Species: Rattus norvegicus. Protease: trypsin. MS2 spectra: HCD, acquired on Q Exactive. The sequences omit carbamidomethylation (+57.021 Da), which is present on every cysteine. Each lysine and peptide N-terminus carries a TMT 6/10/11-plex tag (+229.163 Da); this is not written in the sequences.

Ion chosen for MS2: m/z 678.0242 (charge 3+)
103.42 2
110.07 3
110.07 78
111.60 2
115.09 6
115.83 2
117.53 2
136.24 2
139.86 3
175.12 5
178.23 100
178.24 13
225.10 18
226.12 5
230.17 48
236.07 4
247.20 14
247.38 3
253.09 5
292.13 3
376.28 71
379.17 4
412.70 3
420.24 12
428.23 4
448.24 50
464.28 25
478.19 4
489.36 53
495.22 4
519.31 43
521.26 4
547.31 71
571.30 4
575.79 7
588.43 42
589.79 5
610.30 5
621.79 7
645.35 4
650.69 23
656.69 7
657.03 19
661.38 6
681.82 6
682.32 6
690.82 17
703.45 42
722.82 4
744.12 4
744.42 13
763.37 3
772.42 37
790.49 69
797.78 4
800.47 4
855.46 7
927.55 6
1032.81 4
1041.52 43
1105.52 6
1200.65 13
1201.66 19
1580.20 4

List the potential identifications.
W(+31.99)VPQM(+15.99)ADHSDVLK
Confidence: very likely

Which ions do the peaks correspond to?
110.07: immonium H
376.28: y1
547.31: b2
790.49: y5
489.36: y2
448.24: b1
230.17: tag ion
1041.52: b7-CH4SO
519.31: a2
703.45: y4
588.43: y3
772.42: b4
464.28: y6++
225.10: int. HS
744.42: a4
420.24: a1
855.46: b5-CH4SO
656.69: precursor-CH4SO+++
621.79: b8++
1105.52: b7
927.55: y6
226.12: int. PQ
253.09: int. DH
722.82: b10++

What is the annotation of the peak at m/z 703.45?
The peak at m/z 703.45 is assigned to y4, which represents the last 4 residues (DVLK), charge 1+.

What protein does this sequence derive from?
Hydroxymethylglutaryl-CoA lyase, mitochondrial (Hmgcl, P97519), residues 81 to 93.